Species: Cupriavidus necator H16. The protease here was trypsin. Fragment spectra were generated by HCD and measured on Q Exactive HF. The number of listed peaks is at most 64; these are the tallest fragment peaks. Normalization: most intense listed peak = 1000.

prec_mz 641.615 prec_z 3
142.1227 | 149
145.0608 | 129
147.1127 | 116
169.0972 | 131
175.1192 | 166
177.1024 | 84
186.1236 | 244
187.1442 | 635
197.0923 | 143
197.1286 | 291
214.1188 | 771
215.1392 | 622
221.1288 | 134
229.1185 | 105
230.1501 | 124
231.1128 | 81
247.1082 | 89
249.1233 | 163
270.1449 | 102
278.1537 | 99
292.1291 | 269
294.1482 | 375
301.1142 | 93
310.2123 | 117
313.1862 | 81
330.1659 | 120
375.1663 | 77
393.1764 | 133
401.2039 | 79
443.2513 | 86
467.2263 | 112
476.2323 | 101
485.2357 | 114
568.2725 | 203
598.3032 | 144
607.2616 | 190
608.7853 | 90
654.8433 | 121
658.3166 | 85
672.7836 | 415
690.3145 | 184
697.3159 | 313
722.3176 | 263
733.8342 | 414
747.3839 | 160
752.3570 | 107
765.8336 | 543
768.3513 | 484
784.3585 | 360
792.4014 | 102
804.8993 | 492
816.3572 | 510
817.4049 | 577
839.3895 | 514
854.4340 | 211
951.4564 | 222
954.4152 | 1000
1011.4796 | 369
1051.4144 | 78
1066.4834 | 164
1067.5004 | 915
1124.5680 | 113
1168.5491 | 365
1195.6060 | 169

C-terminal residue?
K (lysine).

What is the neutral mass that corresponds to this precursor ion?
The value is 1921.823 Da, the product of (m/z − 1.00728) and 3.

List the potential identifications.
* SGFTSVMM[Oxidation]DGSLREDM[Oxidation]K (strong)

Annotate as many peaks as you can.
765.8336 y13++; 816.3572 y14++; 672.7836 y11++; 733.8342 y13-CH4SO++; 294.1482 y2; 784.3585 y14-CH4SO++; 292.1291 b3; 722.3176 y12++; 951.4564 y8; 607.2616 y10++; 690.3145 y12-CH4SO++; 1066.4834 y9; 393.1764 b4; 145.0608 b2; 230.1501 y2-CH4SO; 147.1127 y1; 467.2263 y8-H2O++; 476.2323 y8++; 375.1663 b4-H2O

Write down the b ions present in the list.
b2, b3 and b4.